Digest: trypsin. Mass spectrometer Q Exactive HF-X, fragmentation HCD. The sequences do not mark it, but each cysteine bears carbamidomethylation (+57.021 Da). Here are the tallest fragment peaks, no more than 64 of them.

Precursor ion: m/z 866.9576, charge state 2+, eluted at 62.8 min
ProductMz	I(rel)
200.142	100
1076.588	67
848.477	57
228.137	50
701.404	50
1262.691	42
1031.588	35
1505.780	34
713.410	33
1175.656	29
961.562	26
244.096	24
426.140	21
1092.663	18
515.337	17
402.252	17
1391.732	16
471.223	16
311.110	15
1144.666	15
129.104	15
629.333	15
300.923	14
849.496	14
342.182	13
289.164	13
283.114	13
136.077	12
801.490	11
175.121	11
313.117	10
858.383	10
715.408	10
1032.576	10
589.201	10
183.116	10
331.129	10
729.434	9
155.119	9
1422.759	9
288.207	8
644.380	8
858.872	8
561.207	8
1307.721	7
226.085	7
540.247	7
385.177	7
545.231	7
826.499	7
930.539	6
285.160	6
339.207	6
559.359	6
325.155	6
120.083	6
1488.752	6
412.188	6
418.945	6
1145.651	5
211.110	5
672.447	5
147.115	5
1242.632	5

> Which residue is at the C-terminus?
Arginine, R.

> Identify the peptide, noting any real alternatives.
#1 NINESVDLFGELLNR	0.99

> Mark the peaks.
  120.083 imm. F
  175.121 y1+
  200.142 a2+
  211.110 b2-NH3+
  226.085 int NE-H2O
  228.137 b2+
  244.096 int NE
  289.164 y2+
  313.117 int NES-H2O
  325.155 b3-NH3+
  331.129 int NES
  342.182 b3+
  402.252 y3+
  471.223 b4+
  515.337 y4+
  540.247 b5-H2O+
  644.380 y5+
  701.404 y6+
  848.477 y7+
  961.562 y8+
  1076.588 y9+
  1175.656 y10+
  1262.691 y11+
  1391.732 y12+
  1488.752 y13-NH3+
  1505.780 y13+
Likely interfering peptide: M[Oxidation]YDYITEELTGILR (2+), giving y2+ 288.207, b2+ 311.110, b3+ 426.140, b4+ 589.201, y6+ 672.447, y7+ 801.490, y8+ 930.539, y9+ 1031.588, y10+ 1144.666, y12+ 1422.759